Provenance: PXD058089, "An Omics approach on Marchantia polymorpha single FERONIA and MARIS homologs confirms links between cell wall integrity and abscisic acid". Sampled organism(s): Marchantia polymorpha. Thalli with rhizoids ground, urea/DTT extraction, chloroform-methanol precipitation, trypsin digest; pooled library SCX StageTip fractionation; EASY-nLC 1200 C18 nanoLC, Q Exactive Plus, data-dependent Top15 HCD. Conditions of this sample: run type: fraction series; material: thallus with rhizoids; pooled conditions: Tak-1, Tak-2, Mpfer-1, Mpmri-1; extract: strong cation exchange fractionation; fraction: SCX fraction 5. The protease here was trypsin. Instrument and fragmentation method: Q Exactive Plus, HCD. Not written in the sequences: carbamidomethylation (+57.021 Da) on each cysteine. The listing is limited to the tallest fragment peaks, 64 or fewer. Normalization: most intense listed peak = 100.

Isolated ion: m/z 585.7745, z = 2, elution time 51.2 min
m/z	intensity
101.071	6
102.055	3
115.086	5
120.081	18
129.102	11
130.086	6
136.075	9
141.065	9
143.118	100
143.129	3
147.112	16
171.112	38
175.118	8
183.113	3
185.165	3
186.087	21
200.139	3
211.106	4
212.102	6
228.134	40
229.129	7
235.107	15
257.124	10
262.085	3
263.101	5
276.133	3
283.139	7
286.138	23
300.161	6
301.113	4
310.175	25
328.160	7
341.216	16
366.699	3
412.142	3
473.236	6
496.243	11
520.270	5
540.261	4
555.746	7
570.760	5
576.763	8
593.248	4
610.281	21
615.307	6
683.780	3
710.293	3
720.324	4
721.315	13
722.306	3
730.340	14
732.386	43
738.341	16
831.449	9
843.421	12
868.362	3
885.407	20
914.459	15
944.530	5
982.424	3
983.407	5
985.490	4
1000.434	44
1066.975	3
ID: GLDFQNGEYK
Estimated confidence: 99%
Other possibilities: n/a
Molecular formula: C52H75N13O18
Theoretical neutral mass: 1169.5353 Da
Share of listed intensity explained: 57%
Source protein: aldehyde dehydrogenase (NAD(+)) (AXG93_2782s1170, A0A176WSL2)
Taxon: Marchantia polymorpha
Order taken from the database: G1-L2, G7-E8
Annotated peaks:
mz,ion
101.07,imm(Q)
102.06,imm(E)
120.08,imm(F)
129.10,y1-H2O
130.09,y1-NH3
136.08,imm(Y)
143.12,a2
147.11,y1
171.11,b2
235.11,int(DF-CO)
263.10,int(DF)
276.13,int(FQ)
286.14,b3
301.11,int(NGE)
310.18,y2
496.24,y4
576.76,parent-H2O 2+
610.28,y5
720.32,y6-H2O
721.32,y6-NH3
738.34,y6
885.41,y7
982.42,y8-H2O
983.41,y8-NH3
1000.43,y8
Looks chimeric with: GGAAALDAAYYK, charge 2, m/z 585.79; its peaks: b3 186.09, b4 257.12, b5 328.16, y3 473.24, y5 615.31, y6 730.34, y7 843.42, y8 914.46, y9 985.49